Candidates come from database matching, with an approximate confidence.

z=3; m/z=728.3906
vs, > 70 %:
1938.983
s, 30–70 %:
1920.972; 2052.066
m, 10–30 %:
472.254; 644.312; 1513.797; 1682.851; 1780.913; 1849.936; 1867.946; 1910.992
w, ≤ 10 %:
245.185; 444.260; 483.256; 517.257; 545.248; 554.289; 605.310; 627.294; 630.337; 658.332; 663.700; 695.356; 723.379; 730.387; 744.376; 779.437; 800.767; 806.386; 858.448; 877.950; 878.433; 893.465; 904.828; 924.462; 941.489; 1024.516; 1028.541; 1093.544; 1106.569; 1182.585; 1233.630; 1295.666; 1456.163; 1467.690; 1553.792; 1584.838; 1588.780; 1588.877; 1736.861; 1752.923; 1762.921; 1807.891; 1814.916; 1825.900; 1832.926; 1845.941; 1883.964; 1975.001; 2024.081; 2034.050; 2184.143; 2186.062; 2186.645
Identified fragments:
245.185 → y2
444.260 → a4
472.254 → b4
483.256 → int(PQVSA)
545.248 → int(PNFW)
630.337 → a5
658.332 → b5
858.448 → b7
941.489 → b8-H2O
1106.569 → b9
1553.792 → b13
1752.923 → a15
1780.913 → b15
1849.936 → b16-H2O
1867.946 → b16
1910.992 → a17
1920.972 → b17-H2O
1938.983 → b17
2024.081 → a18
2034.050 → b18-H2O
2052.066 → b18
Rank 1: IPNFWVTTFVNHPQVSALL
Reliability: 99%
Elemental formula: C105H155N25O26
Monoisotopic mass: 2182.1575 Da
Mass error: -3.5 ppm
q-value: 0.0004
Order taken from the database: I1-F4, V6-T7, T8-F9, V10-P13, Q14-V15

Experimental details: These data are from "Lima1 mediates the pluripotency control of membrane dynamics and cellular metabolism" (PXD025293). Sample source (organism): Mus musculus. Conditions of this sample: treatment: proximity-dependent biotinylation of Lima1 interactors; extract: anti-biotin antibody enrichment of biotinylated peptides. Protease: trypsin. The instrument was timsTOF Pro. Charge deconvolution was applied to those fragments whose charge was readable.